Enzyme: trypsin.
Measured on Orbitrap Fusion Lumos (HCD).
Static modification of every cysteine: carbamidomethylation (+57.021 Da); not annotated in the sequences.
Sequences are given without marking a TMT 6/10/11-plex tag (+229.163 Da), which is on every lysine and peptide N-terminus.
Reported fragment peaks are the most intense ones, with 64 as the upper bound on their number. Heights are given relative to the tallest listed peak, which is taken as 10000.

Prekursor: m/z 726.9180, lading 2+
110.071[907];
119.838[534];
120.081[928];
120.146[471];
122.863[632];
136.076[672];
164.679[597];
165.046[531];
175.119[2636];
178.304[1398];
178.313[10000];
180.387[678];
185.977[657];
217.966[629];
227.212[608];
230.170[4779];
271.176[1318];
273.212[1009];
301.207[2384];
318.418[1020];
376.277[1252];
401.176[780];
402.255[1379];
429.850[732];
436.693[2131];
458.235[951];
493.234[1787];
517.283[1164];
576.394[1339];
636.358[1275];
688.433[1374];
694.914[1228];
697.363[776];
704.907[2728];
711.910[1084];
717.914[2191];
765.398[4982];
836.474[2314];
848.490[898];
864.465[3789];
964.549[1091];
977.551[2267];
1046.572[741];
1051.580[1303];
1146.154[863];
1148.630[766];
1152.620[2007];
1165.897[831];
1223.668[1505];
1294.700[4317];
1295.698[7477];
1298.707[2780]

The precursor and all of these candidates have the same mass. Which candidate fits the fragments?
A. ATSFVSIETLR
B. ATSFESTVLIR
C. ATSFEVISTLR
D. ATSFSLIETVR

C = ATSFEVISTLR. Counting the matched b and y ions gives 7 for A, 9 for B, 11 for C and 8 for D.

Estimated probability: 99%
Ion assignments: 120.081 imm. F, 175.119 y1, 230.170 intact tag, 271.176 y2-NH3, 273.212 a1, 301.207 b1, 402.255 b2, 517.283 y9-H2O++, 636.358 b4, 688.433 y6, 717.914 prec-H2O++, 765.398 b5, 836.474 a6, 864.465 b6, 964.549 y8, 977.551 b7, 1046.572 b8-H2O, 1051.580 y9, 1152.620 y10